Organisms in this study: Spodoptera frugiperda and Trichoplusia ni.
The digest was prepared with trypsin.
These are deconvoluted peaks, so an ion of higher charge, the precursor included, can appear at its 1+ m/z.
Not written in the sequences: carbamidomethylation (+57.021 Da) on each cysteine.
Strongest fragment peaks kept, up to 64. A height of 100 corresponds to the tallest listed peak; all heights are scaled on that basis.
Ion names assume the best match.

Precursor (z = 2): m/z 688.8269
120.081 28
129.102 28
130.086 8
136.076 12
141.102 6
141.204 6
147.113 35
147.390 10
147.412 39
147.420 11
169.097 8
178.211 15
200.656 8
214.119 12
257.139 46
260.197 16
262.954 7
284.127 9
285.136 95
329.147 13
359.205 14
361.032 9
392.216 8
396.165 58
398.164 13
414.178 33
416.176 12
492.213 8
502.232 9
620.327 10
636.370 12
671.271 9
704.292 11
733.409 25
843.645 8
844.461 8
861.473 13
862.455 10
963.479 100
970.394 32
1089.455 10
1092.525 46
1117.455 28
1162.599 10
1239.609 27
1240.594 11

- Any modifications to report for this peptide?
  The answer is no.

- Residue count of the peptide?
  A total of 12 residues.

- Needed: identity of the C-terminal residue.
  Lysine (K).

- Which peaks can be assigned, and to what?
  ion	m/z
y1+	147.113
y2+	260.197
y6+	636.370
y9+	963.479
y10+	1092.525
y11+	1239.609
b2+	285.136
b3+	414.178
b9+	970.394
b10+	1117.455
y1-H2O+	129.102
y1-NH3+	130.086
b3-H2O+	396.165
a2+	257.139
Imm-F	120.081

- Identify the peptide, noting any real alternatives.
  HFEPDDTGAFLK (very high, 99%)

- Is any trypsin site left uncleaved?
  Zero.